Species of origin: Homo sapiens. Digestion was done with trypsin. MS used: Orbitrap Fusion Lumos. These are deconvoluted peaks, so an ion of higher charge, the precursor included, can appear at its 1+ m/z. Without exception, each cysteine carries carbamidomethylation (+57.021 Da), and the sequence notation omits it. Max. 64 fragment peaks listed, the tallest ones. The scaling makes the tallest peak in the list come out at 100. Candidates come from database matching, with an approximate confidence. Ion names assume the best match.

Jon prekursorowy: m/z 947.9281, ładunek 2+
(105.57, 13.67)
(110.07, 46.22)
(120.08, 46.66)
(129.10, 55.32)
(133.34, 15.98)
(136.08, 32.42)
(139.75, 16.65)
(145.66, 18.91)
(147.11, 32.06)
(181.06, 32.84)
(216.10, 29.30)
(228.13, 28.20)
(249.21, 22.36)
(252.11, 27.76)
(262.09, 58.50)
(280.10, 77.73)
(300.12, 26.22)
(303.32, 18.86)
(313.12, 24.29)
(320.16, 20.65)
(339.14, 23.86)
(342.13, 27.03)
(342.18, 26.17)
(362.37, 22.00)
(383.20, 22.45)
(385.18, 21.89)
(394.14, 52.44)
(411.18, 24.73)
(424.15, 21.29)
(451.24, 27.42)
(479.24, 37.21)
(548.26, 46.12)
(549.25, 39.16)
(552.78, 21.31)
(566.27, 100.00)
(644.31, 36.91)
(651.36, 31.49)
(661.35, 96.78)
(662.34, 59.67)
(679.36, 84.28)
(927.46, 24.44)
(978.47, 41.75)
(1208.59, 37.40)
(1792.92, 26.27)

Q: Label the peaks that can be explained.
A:
280.10	y2 +M(ox)N
394.14	y3 +N
228.13	b2 +NL
342.18	b3 +N
479.24	b4 +H
566.27	b5 +S
679.36	b6 +L
978.47	b9 +PSD
216.10	y2-CH4SO
262.09	y2-H2O
548.26	b5-H2O
549.25	b5-NH3
661.35	b6-H2O
662.34	b6-NH3
1208.59	b11-H2O
451.24	a4
651.36	a6
252.11	int(NH)
339.14	int(NHS)
110.07	imm H
120.08	imm F

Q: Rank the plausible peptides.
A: NLNHSLPSDFTFQNM(ox)N
Certainty: high
Competing matches: n/a

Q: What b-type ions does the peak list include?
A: b2, b3, b4, b5, b6 and b9.

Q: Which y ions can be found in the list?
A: y2 and y3.